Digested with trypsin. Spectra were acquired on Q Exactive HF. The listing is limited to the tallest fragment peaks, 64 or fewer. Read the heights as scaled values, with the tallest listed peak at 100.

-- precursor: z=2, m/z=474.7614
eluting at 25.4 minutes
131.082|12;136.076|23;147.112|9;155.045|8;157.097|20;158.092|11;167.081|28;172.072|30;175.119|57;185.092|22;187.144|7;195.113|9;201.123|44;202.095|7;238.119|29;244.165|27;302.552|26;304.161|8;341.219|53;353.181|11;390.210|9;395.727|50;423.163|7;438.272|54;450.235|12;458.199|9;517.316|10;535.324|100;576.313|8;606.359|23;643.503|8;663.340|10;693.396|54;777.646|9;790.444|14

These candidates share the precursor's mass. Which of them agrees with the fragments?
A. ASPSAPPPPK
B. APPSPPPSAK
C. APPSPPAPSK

Answer: A (ASPSAPPPPK). Compare the matched b and y ions: 9 for A, 3 for B and 3 for C.

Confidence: 99%
Fragment matches: y1 147.112, y2 244.165, y3 341.219, y4 438.272, y5 535.324, y6 606.359, y7 693.396, y8 790.444, y8++ 395.727, b3-H2O 238.119, a2 131.082, int. SP-CO 157.097, int. SP-H2O 167.081, int. SP 185.092, int. PP 195.113, int. PSAP 353.181, int. PSAPP 450.235